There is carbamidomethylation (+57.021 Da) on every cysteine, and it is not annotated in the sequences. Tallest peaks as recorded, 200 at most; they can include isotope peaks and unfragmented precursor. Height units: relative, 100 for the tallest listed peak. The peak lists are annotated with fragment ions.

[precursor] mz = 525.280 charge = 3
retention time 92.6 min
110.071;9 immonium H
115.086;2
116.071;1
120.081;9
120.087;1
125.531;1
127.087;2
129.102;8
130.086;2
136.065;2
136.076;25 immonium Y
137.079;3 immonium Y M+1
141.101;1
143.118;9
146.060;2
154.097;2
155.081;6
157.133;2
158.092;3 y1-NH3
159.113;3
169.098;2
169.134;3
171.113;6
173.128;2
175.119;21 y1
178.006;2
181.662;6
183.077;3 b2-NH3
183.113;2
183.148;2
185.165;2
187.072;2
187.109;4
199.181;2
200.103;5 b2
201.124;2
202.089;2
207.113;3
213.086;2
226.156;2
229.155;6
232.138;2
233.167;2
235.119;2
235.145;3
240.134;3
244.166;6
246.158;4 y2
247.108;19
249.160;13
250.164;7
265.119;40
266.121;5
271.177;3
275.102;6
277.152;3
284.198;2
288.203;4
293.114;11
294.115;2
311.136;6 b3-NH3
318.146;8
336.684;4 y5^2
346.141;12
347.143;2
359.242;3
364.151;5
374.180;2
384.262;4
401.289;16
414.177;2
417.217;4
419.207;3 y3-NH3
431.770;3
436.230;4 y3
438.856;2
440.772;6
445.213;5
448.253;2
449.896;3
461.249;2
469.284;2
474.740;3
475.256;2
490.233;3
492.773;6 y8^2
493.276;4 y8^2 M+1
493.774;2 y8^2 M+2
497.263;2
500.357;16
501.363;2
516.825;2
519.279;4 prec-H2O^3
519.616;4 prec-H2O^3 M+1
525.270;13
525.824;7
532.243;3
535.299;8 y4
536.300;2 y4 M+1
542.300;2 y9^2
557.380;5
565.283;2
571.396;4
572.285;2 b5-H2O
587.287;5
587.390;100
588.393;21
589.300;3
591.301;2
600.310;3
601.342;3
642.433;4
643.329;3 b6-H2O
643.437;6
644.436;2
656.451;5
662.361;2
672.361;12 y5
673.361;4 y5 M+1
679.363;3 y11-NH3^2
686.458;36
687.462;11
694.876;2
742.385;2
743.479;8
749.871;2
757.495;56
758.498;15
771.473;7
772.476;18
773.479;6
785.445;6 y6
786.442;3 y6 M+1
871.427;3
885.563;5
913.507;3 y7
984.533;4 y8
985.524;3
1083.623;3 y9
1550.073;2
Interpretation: QAQYVAQLHVW[Trp->Kynurenin]AR (confidence 90%)
Elemental formula: C71H108N22O19; Intensity explained: 19%; Backbone bonds with an ion: 10 of 12; Taxon: Mycobacterium tuberculosis; Neutral mass: 1572.818 Da; Order taken from the database: Q1-A2, Q3-Y4

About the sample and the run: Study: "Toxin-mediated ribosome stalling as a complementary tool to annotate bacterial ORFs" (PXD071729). This sample is of Mycobacterium tuberculosis H37Rv origin. Protease: trypsin. Instrument: Orbitrap Eclipse.